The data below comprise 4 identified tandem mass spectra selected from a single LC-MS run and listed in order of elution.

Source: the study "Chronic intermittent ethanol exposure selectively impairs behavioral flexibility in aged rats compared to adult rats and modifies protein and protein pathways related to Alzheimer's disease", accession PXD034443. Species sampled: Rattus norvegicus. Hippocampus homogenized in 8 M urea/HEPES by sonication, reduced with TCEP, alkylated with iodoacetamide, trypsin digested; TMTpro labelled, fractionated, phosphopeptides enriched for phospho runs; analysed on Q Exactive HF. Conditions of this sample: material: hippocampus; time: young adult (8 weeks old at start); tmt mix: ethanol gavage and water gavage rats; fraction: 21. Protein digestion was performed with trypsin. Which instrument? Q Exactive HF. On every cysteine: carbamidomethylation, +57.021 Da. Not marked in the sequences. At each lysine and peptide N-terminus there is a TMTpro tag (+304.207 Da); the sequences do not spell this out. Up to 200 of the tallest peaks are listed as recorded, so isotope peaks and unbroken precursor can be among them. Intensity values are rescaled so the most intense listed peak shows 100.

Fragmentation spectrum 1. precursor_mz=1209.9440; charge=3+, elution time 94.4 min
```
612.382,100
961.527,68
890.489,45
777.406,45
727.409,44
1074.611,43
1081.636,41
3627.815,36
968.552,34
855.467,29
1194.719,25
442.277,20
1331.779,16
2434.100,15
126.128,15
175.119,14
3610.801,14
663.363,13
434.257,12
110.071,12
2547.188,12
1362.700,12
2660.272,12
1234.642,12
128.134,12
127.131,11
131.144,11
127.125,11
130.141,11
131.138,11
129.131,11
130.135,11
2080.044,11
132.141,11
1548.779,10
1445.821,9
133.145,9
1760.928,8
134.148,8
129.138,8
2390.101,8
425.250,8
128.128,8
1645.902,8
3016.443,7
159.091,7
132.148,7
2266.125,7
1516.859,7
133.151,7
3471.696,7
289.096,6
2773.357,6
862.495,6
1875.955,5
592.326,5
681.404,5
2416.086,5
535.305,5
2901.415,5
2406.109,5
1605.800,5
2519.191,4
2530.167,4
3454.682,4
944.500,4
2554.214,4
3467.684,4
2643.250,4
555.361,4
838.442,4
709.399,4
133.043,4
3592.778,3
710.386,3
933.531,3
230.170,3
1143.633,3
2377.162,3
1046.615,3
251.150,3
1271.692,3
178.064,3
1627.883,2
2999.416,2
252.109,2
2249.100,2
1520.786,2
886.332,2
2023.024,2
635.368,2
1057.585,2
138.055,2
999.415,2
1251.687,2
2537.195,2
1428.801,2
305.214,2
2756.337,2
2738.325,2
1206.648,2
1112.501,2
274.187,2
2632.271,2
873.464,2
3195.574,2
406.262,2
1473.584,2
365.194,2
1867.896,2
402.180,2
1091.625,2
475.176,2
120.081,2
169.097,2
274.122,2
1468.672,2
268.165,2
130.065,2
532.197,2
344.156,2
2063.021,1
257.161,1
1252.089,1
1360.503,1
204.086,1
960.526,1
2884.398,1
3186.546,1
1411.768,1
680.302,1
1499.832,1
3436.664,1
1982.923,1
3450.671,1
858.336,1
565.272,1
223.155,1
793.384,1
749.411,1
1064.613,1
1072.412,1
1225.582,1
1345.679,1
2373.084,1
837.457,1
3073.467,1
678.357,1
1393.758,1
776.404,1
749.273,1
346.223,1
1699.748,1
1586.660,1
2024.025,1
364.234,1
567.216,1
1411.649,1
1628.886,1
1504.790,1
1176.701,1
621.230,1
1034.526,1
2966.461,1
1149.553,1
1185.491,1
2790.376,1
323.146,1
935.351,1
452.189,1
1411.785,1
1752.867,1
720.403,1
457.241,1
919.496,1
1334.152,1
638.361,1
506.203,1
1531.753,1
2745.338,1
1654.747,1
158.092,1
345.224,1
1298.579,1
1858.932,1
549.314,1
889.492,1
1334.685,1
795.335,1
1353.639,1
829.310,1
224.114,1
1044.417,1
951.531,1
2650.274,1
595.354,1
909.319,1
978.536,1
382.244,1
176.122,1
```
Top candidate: ETGANLAICQWGFDDEANHLLLQN[Deamidated]GLPAVR 99%
Marked peaks:
175.119: y1
274.187: y2
345.224: y3
442.277: y4
555.361: y5
612.382: y6
727.409: y7
855.467: y8
968.552: y9
1081.636: y10
1194.719: y11
1331.779: y12
1445.821: y13
1516.859: y14
1645.902: y15
1760.928: y16
1875.955: y17
2023.024: y18
2080.044: y19
2266.125: y20
2554.214: y22
1334.152: y23^2
2738.325: y24
434.257: b1
535.305: b2
592.326: b3
663.363: b4
777.406: b5
890.489: b6
961.527: b7
1074.611: b8
1234.642: b9
1362.700: b10
1548.779: b11
1605.800: b12
1752.867: b13
1867.896: b14
1982.923: b15
2434.100: b19
2547.188: b20
2660.272: b21
2773.357: b22
2901.415: b23
3016.443: b24
3073.467: b25
3186.546: b26
158.092: y1-NH3
257.161: y2-NH3
425.250: y4-NH3
595.354: y6-NH3
710.386: y7-NH3
838.442: y8-NH3
951.531: y9-NH3
1064.613: y10-NH3
1428.801: y13-NH3
1499.832: y14-NH3
1627.883: y15-H2O
1858.932: y17-NH3
2063.021: y19-NH3
2249.100: y20-NH3
2377.162: y21-NH3
2537.195: y22-NH3
2650.274: y23-NH3
873.464: b6-NH3
944.500: b7-NH3
1057.585: b8-NH3
1345.679: b10-NH3
1531.753: b11-NH3
2416.086: b19-H2O
2530.167: b20-NH3
2643.250: b21-NH3
2756.337: b22-NH3
2884.398: b23-NH3
2999.416: b24-NH3
3436.664: b29-NH3
406.262: a1
635.368: a4
749.411: a5
862.495: a6
933.531: a7
1046.615: a8
1206.648: a9
1520.786: a11
2406.109: a19
2519.191: a20
2632.271: a21
3627.815: p
169.097: int(PA)
223.155: int(HL-CO)
224.114: int(NH-CO)
251.150: int(HL)
252.109: int(NH)
268.165: int(GLP)
274.122: int(IC)
289.096: int(CQ)
323.146: int(ANH)
344.156: int(TGAN)
364.234: int(HLL)
365.194: int(NHL)
402.180: int(ICQ)
452.189: int(EANH)
475.176: int(CQW)
506.203: int(WGFD)
532.197: int(CQWG)
110.071: imm H
120.081: imm F
133.043: imm C(cam)
159.091: imm W
305.214: tag ion
126.128: tag reporter
127.125: tag reporter
127.131: tag reporter
128.128: tag reporter
128.134: tag reporter
129.131: tag reporter
129.138: tag reporter
130.135: tag reporter
130.141: tag reporter
131.138: tag reporter
131.144: tag reporter
132.141: tag reporter
132.148: tag reporter
133.145: tag reporter
133.151: tag reporter
134.148: tag reporter
176.122: y1 iso1
1628.886: y15-H2O iso1
2024.025: y18 iso1

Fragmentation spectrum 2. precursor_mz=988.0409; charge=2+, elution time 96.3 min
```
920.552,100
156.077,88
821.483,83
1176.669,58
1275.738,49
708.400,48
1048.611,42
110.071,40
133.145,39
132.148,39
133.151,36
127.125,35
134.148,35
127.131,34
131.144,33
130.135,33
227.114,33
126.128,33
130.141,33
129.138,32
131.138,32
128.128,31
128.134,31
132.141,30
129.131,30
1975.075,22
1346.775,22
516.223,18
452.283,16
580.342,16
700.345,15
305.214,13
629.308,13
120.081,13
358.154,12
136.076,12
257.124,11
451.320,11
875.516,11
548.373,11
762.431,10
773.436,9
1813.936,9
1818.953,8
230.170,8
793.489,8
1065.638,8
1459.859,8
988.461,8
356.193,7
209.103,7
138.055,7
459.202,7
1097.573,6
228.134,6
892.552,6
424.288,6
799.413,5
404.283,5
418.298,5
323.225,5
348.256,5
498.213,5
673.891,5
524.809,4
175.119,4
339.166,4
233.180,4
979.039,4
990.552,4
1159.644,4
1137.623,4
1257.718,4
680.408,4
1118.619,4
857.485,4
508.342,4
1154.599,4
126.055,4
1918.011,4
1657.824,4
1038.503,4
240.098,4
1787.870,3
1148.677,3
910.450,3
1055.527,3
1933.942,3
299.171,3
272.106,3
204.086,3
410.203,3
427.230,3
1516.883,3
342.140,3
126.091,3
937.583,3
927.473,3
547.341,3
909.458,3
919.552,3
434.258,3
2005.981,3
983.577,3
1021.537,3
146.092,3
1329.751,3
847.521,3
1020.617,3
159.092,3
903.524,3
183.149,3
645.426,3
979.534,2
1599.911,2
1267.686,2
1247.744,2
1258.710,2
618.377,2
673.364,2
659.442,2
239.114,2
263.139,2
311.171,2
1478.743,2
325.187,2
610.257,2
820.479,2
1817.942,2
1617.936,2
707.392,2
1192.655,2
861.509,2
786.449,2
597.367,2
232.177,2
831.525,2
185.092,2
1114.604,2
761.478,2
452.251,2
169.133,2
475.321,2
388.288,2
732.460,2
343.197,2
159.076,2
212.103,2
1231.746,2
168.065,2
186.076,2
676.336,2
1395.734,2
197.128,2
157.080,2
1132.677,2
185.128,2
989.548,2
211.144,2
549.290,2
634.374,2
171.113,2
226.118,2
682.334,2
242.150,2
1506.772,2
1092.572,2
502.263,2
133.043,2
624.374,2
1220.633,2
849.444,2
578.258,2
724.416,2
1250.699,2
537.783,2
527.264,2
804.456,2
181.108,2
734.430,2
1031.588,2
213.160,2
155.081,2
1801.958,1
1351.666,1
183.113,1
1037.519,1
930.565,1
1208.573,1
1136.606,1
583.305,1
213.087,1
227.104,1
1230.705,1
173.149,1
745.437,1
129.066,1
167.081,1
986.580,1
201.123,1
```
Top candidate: FQQLVQQVALGTMAH 99%
Marked peaks:
156.077: y1
227.114: y2
358.154: y3
459.202: y4
516.223: y5
629.308: y6
700.345: y7
799.413: y8
927.473: y9
1055.527: y10
1154.599: y11
1267.686: y12
1395.734: y13
452.283: b1
580.342: b2
708.400: b3
821.483: b4
920.552: b5
1048.611: b6
1176.669: b7
1275.738: b8
1346.775: b9
1459.859: b10
1516.883: b11
1617.936: b12
209.103: y2-H2O
498.213: y5-H2O
682.334: y7-H2O
909.458: y9-H2O
910.450: y9-NH3
1037.519: y10-H2O
1038.503: y10-NH3
1506.772: y14-NH3
804.456: b4-NH3
903.524: b5-NH3
1031.588: b6-NH3
1159.644: b7-NH3
1257.718: b8-H2O
1329.751: b9-NH3
1599.911: b12-H2O
424.288: a1
680.408: a3
793.489: a4
892.552: a5
1020.617: a6
1148.677: a7
1247.744: a8
979.039: p-H2O^2
1975.075: p
159.076: int(GT)
171.113: int(VA)
185.128: int(AL)
213.160: int(LV)
228.134: int(VQ)
242.150: int(QL)
257.124: int(QQ)
299.171: int(QVA)
343.197: int(ALGT)
356.193: int(VQQ)
427.230: int(QQVA)
110.071: imm H
120.081: imm F
305.214: tag ion
126.128: tag reporter
127.125: tag reporter
127.131: tag reporter
128.128: tag reporter
128.134: tag reporter
129.131: tag reporter
129.138: tag reporter
130.135: tag reporter
130.141: tag reporter
131.138: tag reporter
131.144: tag reporter
132.141: tag reporter
132.148: tag reporter
133.145: tag reporter
133.151: tag reporter
134.148: tag reporter
157.080: y1 iso1
979.534: p-H2O^2 iso1
1258.710: b8-H2O iso1

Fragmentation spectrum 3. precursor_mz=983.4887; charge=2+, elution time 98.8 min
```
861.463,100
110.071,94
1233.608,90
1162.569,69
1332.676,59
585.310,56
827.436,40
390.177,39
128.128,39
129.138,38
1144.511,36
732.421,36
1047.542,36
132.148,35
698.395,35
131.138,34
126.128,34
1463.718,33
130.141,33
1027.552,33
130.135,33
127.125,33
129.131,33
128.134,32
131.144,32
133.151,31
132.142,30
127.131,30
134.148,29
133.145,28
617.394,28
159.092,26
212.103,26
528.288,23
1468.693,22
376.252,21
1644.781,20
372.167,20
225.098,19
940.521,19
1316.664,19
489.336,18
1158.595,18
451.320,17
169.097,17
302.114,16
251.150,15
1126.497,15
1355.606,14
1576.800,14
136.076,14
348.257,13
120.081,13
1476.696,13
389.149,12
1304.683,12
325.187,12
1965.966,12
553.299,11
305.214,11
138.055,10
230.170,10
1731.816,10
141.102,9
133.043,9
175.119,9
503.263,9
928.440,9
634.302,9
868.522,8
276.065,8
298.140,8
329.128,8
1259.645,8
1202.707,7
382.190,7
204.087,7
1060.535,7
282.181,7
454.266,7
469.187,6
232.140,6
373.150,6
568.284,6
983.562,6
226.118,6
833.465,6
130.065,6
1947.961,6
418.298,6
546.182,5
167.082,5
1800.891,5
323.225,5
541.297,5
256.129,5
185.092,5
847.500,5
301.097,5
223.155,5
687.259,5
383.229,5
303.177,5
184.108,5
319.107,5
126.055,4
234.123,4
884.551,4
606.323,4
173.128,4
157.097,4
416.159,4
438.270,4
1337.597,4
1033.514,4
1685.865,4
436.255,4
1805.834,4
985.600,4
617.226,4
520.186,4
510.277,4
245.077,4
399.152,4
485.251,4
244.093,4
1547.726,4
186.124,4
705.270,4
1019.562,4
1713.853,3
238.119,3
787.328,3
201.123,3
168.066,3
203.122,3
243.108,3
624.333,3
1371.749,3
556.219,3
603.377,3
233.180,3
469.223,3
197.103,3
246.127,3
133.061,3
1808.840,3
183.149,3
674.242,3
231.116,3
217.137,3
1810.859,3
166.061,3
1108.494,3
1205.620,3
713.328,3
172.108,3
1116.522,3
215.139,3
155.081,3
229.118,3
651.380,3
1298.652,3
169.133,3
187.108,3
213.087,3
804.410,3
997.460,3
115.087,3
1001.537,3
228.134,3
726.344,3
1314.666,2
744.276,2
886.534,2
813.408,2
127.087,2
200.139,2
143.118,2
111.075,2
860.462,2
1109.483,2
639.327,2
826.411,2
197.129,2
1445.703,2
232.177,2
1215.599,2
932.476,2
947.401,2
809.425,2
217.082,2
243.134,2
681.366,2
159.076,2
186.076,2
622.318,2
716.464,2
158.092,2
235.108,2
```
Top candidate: ALQDEWDAVMLHSF 99%
Marked peaks:
390.177: y3
503.263: y4
634.302: y5
804.410: y7
376.252: b1
489.336: b2
617.394: b3
732.421: b4
861.463: b5
1047.542: b6
1162.569: b7
1233.608: b8
1332.676: b9
1463.718: b10
1576.800: b11
1713.853: b12
1800.891: b13
235.108: y2-H2O
372.167: y3-H2O
485.251: y4-H2O
1215.599: b8-H2O
1314.666: b9-H2O
1445.703: b10-H2O
348.257: a1
833.465: a5
1205.620: a8
1304.683: a9
1685.865: a12
1965.966: p
197.103: int(HS-CO)
203.122: int(VM-CO)
217.082: int(DE-CO)
223.155: int(LH-CO)
225.098: int(HS)
231.116: int(VM)
244.093: int(QD)
245.077: int(DE)
251.150: int(LH)
302.114: int(WD)
373.150: int(WDA)
382.190: int(MLH)
469.223: int(MLHS)
546.182: int(DEWD)
110.071: imm H
120.081: imm F
159.092: imm W
305.214: tag ion
126.128: tag reporter
127.125: tag reporter
127.131: tag reporter
128.128: tag reporter
128.134: tag reporter
129.131: tag reporter
129.138: tag reporter
130.135: tag reporter
130.141: tag reporter
131.138: tag reporter
131.144: tag reporter
132.142: tag reporter
132.148: tag reporter
133.145: tag reporter
133.151: tag reporter
134.148: tag reporter
111.075: imm H iso1

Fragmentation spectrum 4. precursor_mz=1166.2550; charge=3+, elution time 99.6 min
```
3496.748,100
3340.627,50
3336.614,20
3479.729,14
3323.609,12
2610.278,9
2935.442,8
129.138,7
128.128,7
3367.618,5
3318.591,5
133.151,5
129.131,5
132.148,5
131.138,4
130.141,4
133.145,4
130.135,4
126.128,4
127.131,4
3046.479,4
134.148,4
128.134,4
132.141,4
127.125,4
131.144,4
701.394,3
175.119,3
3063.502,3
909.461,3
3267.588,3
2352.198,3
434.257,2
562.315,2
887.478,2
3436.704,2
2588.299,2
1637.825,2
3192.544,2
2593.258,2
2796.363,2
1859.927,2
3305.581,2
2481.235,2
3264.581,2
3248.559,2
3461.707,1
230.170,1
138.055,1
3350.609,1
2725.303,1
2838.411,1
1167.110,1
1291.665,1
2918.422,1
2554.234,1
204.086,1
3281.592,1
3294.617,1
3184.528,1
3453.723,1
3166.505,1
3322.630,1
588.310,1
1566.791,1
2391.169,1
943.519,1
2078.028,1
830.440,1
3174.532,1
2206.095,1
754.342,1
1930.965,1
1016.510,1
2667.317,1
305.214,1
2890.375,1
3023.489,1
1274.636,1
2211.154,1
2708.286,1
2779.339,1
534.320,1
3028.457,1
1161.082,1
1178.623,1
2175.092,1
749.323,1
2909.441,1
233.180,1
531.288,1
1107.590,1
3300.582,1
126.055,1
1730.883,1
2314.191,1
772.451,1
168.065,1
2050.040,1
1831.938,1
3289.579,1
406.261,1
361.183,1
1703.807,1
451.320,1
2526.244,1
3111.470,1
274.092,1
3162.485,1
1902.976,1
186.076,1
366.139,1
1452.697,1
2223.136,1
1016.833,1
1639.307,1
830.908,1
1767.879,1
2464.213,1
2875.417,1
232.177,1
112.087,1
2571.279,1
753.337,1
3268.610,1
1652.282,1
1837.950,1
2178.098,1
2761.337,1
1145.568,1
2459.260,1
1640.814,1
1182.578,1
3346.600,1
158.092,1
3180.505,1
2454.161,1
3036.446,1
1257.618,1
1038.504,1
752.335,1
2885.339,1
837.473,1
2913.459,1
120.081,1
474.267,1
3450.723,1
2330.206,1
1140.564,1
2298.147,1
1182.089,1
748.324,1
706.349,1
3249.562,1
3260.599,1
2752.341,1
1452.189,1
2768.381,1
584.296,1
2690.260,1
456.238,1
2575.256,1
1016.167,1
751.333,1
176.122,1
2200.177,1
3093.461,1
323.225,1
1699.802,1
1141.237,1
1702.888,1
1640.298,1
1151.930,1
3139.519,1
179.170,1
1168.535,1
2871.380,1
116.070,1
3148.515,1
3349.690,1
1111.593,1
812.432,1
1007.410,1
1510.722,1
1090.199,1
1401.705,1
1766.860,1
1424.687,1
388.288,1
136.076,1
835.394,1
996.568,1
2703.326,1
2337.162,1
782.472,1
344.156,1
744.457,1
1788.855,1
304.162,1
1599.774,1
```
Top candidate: EQPLDEEMKEAFQNAYLELGGLGER with a sodium ion in place of a proton (+21.982 Da) (unlocalised) 90%
Marked peaks:
175.119: y1
304.162: y2
361.183: y3
474.267: y4
531.288: y5
588.310: y6
701.394: y7
830.440: y8
943.519: y9
1291.665: y12
1566.791: y14
1637.825: y15
1788.855: y16
2352.198: y18
2481.235: y19
2610.278: y20
2725.303: y21
2838.411: y22
2935.442: y23
3063.502: y24
434.257: b1
562.315: b2
772.451: b4
887.478: b5
1145.568: b7
1859.927: b10
1930.965: b11
2078.028: b12
2206.095: b13
2391.169: b15
2554.234: b16
2667.317: b17
2796.363: b18
2909.441: b19
3023.489: b21
3322.630: b24
158.092: y1-NH3
344.156: y3-NH3
812.432: y8-H2O
1274.636: y12-NH3
1401.705: y13-H2O
2464.213: y19-NH3
2593.258: y20-NH3
2708.286: y21-NH3
2918.422: y23-NH3
3046.479: y24-NH3
2779.339: b18-NH3
406.261: a1
534.320: a2
744.457: a4
1831.938: a10
1902.976: a11
2050.040: a12
2178.098: a13
2526.244: a16
2768.381: a18
3496.748: p
112.087: imm R-NH3
120.081: imm F
136.076: imm Y
305.214: tag ion
126.128: tag reporter
127.125: tag reporter
127.131: tag reporter
128.128: tag reporter
128.134: tag reporter
129.131: tag reporter
129.138: tag reporter
130.135: tag reporter
130.141: tag reporter
131.138: tag reporter
131.144: tag reporter
132.141: tag reporter
132.148: tag reporter
133.145: tag reporter
133.151: tag reporter
134.148: tag reporter
176.122: y1 iso1